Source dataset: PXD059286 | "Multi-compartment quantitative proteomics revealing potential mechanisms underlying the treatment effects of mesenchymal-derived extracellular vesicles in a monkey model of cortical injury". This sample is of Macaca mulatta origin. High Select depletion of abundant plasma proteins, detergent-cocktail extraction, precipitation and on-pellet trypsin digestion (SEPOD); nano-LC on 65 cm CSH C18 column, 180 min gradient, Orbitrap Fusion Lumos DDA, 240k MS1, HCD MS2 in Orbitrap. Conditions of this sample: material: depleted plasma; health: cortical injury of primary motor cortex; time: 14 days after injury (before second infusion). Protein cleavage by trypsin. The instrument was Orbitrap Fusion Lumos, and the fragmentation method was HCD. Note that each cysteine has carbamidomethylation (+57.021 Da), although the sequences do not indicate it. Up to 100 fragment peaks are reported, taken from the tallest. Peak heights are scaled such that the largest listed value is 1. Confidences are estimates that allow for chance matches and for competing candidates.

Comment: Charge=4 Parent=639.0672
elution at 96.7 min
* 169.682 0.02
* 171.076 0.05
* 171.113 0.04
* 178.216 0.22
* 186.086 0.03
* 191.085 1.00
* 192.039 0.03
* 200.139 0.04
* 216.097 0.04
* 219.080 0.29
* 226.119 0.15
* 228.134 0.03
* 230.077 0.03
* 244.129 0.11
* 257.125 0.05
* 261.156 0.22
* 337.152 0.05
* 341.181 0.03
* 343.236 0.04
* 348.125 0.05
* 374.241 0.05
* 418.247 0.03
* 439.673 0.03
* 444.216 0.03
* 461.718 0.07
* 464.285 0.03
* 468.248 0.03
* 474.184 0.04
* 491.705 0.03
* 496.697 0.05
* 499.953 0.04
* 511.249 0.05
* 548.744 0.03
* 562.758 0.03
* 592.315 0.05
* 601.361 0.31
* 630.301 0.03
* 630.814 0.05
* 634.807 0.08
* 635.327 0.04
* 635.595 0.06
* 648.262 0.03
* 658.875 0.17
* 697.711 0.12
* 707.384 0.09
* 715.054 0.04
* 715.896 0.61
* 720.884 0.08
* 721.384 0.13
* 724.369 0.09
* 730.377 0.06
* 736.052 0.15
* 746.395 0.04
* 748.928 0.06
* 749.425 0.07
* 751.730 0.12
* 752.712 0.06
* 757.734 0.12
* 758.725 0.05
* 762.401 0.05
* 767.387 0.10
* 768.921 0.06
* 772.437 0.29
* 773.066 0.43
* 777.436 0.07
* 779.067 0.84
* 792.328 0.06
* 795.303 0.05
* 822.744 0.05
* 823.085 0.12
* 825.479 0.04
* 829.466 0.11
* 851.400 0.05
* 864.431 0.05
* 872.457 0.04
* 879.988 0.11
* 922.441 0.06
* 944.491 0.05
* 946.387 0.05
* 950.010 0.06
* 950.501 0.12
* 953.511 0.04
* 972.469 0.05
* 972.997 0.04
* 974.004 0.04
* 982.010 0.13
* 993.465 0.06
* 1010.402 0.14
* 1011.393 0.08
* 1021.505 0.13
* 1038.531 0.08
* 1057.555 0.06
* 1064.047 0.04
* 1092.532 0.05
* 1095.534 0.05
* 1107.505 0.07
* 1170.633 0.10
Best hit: SMEDKGM(ox)TNINDGLLRGISMLNK (prob. 0.99)
Molecular formula: C104H181N31O37S3
Calculated monoisotopic mass: 2552.2397 Da
Precursor mass error: +0.0 ppm
Bonds covered: 15 of 22
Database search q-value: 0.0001
Neutral mass: 2552.240 Da
Order not shown by the fragments: G13-I18, S19-M20, N22-K23
Peak identities: internal GL 171.113 | a(2) 191.085 | internal NI-CO 200.139 | internal TN 216.097 | b(2) 219.080 | internal NI 228.134 | internal ND 230.077 | y(2)-NH3 244.129 | y(2) 261.156 | b(3) 348.125 | y(3) 374.241 | b(8)-H2O²⁺ 439.673 | b(9)-H2O²⁺ 496.697 | y(5) 592.315 | y(11)²⁺ 601.361 | precursor-NH3⁴⁺ 634.807 | b(6) 648.262 | y(12)²⁺ 658.875 | y(19)³⁺ 697.711 | y(13)-NH3²⁺ 707.384 | y(13)²⁺ 715.896 | y(20)³⁺ 736.052 | y(14)²⁺ 772.437 | y(21)³⁺ 779.067 | b(7) 795.303 | y(22)³⁺ 822.744 | y(22)³⁺+i 823.085 | y(15)²⁺ 829.466 | y(16)²⁺ 879.988 | y(17)-H2O²⁺ 944.491 | y(18)-CH4SO²⁺ 950.010 | y(17)²⁺ 953.511 | b(18)-H2O²⁺ 972.469 | y(18)-H2O²⁺ 972.997 | y(18)²⁺ 982.010 | b(9) 1010.402